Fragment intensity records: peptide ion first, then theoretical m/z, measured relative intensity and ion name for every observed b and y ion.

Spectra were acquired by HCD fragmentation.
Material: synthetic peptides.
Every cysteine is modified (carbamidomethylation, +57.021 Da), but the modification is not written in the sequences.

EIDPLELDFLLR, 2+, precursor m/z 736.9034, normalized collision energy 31
175.1190|1200 y1;
243.1339|1200 b2;
288.2030|900 y2;
358.1609|500 b3;
401.2871|800 y3;
455.2137|1600 b4;
509.8002|200 y8^2+;
548.3555|3101 y4;
558.3266|7402 y9^2+;
568.2977|1000 b5;
615.8401|1200 y10^2+;
663.3824|4399 y5;
697.3403|400 b6;
776.4665|7300 y6;
905.5091|8999 y7;
1018.5931|2900 y8;
1115.6459|10000 y9;
1230.6729|5000 y10

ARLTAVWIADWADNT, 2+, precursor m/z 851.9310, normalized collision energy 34
120.0655|300 y1;
228.1455|400 b2;
234.1084|800 y2;
341.2296|100 b3;
349.1354|200 y3;
399.7347|500 b7^2+;
420.1725|200 y4;
442.2773|400 b4;
456.2767|400 b8^2+;
491.7953|100 b9^2+;
513.3143|1200 b5;
606.2518|200 y5;
612.3828|3701 b6;
642.3484|300 b11^2+;
677.8669|200 b12^2+;
798.4621|4900 b7;
911.5461|2900 b8;
982.5833|2000 b9;
1097.6102|10000 b10;
1283.6896|1200 b11;
1354.7267|1100 b12;
1469.7535|1500 b13

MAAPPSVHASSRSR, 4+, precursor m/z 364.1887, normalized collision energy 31
169.0996|300 y4^3+;
175.1190|300 y1;
203.0849|800 b2;
262.1510|200 y2;
267.4756|300 y7^3+;
274.1220|200 b3;
332.1803|500 y6^2+;
361.8600|1600 y10^3+;
394.2109|1700 y11^3+;
400.7097|1700 y7^2+;
450.2439|900 y8^2+;
493.7599|2700 y9^2+;
542.2863|10000 y10^2+;
590.8127|1200 y11^2+;
592.3162|300 y5;
663.3533|600 y6;
800.4122|300 y7

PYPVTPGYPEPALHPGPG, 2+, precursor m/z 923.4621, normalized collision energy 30
173.0921|2600 y2;
230.1135|1000 y3;
261.1234|5200 b2;
327.1663|6499 y4;
358.1761|1899 b3;
457.2445|2000 b4;
464.2252|1500 y5;
486.2509|500 y10^2+;
558.2922|1899 b5;
567.7825|400 y11^2+;
577.3093|300 y6;
644.8196|3201 y13^2+;
655.3450|100 b6;
695.3435|2000 y14^2+;
745.3992|2500 y8;
760.3826|300 b14^2+;
793.4041|2400 y16^2+;
837.4197|100 b16^2+;
874.4418|300 y9;
874.9358|800 y17^2+;
875.4298|1100 b8;
971.4945|6201 y10;
972.4825|1700 b9;
1134.5579|600 y11;
1191.5793|1200 y12;
1269.6150|100 b12;
1288.6321|10000 y13;
1382.6991|200 b13;
1389.6797|2000 y14;
1488.7482|400 y15;
1519.7579|900 b14;
1585.8009|800 y16

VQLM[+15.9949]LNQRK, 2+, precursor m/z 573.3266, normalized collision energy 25
228.1343|10000 b2;
459.7631|7500 y7^2+;
523.7924|5000 y8^2+;
805.4349|2500 y6;
918.5189|7500 y7

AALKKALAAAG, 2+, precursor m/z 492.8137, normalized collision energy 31
143.0815|10000 b2;
147.0764|7900 y2;
218.1135|2300 y3;
256.1656|2300 b3;
289.1506|800 y4;
348.7420|3000 b7^2+;
365.2345|700 y8^2+;
384.2605|6201 b4;
419.7791|5898 b9^2+;
421.7766|3601 y9^2+;
455.2976|5298 b10^2+;
457.2951|2100 y10^2+;
512.3555|2400 b5;
583.3926|6899 b6;
601.3668|2100 y7;
696.4767|8198 b7;
729.4617|3101 y8;
767.5138|8101 b8;
838.5509|4399 b9;
842.5458|1400 y9

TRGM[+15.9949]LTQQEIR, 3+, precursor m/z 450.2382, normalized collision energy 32
158.0924|800 b3^2+;
175.1190|4299 y1;
231.6101|2400 b4^2+;
258.1561|600 b2;
288.1521|300 b5^2+;
288.2030|7100 y2;
315.1775|1801 b3;
338.6760|3401 b6^2+;
402.7053|200 b7^2+;
417.2456|5098 y3;
444.2509|300 y7^2+;
462.2129|9600 b4;
545.3042|10000 y4;
575.2970|4399 b5;
673.3628|8501 y5;
676.3447|1500 b6;
774.4105|1500 y6;
804.4033|500 b7;
887.4945|100 y7

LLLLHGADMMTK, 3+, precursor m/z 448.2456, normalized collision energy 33
147.1128|2100 y1;
227.1754|2900 b2;
248.1605|2700 y2;
340.2595|200 b3;
379.2010|700 y3;
445.6966|10000 y8^2+;
502.2386|1899 y9^2+;
510.2415|1400 y4;
558.7806|1400 y10^2+;
615.3227|1100 y11^2+;
625.2684|500 y5;
696.3055|600 y6;
753.3270|4800 y7;
833.4880|100 b8;
890.3859|2200 y8;
1003.4700|500 y9

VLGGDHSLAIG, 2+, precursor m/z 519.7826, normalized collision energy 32
189.1234|2500 y2;
213.1598|2400 b2;
260.1605|100 y3;
270.1812|200 b3;
333.6639|200 b7^2+;
390.2060|300 b8^2+;
425.7245|200 b9^2+;
579.2885|500 b6;
597.3355|200 y6;
666.3206|1100 b7;
779.4046|2100 b8;
826.4053|2700 y9;
850.4418|10000 b9;
939.4894|900 y10